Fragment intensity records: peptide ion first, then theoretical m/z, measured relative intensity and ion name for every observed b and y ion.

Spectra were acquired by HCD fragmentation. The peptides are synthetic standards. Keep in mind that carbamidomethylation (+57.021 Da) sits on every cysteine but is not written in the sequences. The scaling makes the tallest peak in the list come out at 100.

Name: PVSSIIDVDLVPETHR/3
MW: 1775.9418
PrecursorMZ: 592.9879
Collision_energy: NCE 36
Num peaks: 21
175.119 11 y1
197.128 6 b2
284.160 7 b3
312.178 2 y2
320.164 18 y5^2+
369.698 1 y6^2+
371.193 7 b4
413.226 14 y3
484.277 11 b5
542.268 8 y4
597.361 8 b6
639.321 100 y5
712.388 19 b7
738.389 13 y6
811.456 2 b8
851.473 7 y7
926.483 18 b9
966.500 7 y8
1065.569 2 y9
1180.596 2 y10
1293.680 1 y11

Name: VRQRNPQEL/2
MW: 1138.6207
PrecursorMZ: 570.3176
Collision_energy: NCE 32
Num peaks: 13
132.102 10 y1
256.177 34 b2
261.145 17 y2
327.693 73 b5^2+
376.220 70 b6^2+
440.249 40 b7^2+
486.256 85 y4
504.770 100 b8^2+
540.336 28 b4
600.299 16 y5
654.379 33 b5
756.400 24 y6
884.458 70 y7

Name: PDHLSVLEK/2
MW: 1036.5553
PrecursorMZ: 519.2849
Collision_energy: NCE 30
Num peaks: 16
147.113 60 y1
213.087 21 b2
276.155 17 y2
350.146 24 b3
389.239 15 y3
413.245 100 y7^2+
463.230 19 b4
470.759 39 y8^2+
550.262 9 b5
575.340 36 y5
649.330 17 b6
688.424 33 y6
762.414 19 b7
825.483 29 y7
891.457 8 b8
940.510 22 y8

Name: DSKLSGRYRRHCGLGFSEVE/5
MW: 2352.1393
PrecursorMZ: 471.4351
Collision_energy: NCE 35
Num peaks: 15
148.060 100 y1
166.084 1 b3^2+
203.066 1 b2
247.129 8 y2
444.245 3 b4
452.913 1 b11^3+
454.235 1 b8^2+
506.257 1 b12^3+
532.286 2 b9^2+
562.958 2 b14^3+
581.966 20 b15^3+
630.988 21 b16^3+
659.999 14 b17^3+
703.013 23 b18^3+
872.445 3 b15^2+

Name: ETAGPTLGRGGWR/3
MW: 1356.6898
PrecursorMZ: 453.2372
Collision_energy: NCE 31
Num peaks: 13
175.119 7 y1
231.098 3 b2
302.135 1 b3
316.175 1 y5^2+
344.686 14 y6^2+
401.228 18 y7^2+
418.220 1 y3
451.751 31 y8^2+
475.241 3 y4
500.278 71 y9^2+
528.789 100 y10^2+
564.307 82 y11^2+
614.831 10 y12^2+

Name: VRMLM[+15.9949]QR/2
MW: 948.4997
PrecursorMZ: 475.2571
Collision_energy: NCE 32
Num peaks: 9
175.119 100 y1
256.177 43 b2
303.178 18 y2
387.217 22 b3
500.301 59 b4
563.297 21 y4
647.337 29 b5
694.337 86 y5
775.395 26 b6

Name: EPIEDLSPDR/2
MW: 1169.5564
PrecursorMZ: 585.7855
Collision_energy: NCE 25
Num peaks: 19
175.119 9 y1
227.103 3 b2
290.146 2 y2
340.187 2 b3
387.199 75 y3
416.196 3 y7^2+
469.229 2 b4
472.738 16 y8^2+
474.231 100 y4
521.264 17 y9^2+
584.256 1 b5
587.315 49 y5
697.340 2 b6
702.342 80 y6
784.372 1 b7
831.384 66 y7
944.468 20 y8
996.452 1 b9
1041.521 1 y9

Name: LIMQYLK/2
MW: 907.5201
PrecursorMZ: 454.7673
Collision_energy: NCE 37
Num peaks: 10
147.113 62 y1
227.175 30 b2
260.197 58 y2
358.216 1 b3
423.260 87 y3
486.274 1 b4
551.319 22 y4
649.338 2 b5
682.359 100 y5
795.443 20 y6

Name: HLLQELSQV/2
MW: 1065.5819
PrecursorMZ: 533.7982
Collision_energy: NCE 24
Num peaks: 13
118.086 30 y1
246.145 33 y2
251.150 6 b2
311.171 9 b5^2+
333.177 26 y3
367.713 38 b6^2+
411.229 31 b7^2+
475.259 9 b8^2+
492.293 15 b4
621.336 68 b5
734.420 100 b6
821.452 41 b7
949.510 29 b8

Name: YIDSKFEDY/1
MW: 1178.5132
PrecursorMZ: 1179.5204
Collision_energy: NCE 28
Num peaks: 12
277.155 26 b2
392.182 39 b3
479.214 40 b4
573.219 7 y4
607.309 67 b5
701.314 31 y5
754.377 100 b6
788.346 56 y6
883.420 82 b7
903.373 41 y7
998.447 90 b8
1016.457 10 y8

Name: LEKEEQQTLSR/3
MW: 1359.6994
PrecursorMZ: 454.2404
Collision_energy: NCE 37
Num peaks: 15
175.119 52 y1
243.134 16 b2
262.151 58 y2
315.161 2 b5^2+
371.229 3 b3
375.235 69 y3
476.283 100 y4
500.271 10 b4
559.794 9 y9^2+
604.341 43 y5
629.314 8 b5
732.400 17 y6
757.373 4 b6
861.442 23 y7
990.485 35 y8

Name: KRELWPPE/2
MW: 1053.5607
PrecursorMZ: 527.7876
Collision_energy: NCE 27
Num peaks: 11
148.060 8 y1
245.113 24 y2
285.203 1 b2
342.166 100 y3
357.208 2 b5^2+
405.735 54 b6^2+
414.246 1 b3
454.261 18 b7^2+
713.409 79 b5
810.462 9 b6
926.473 1 y7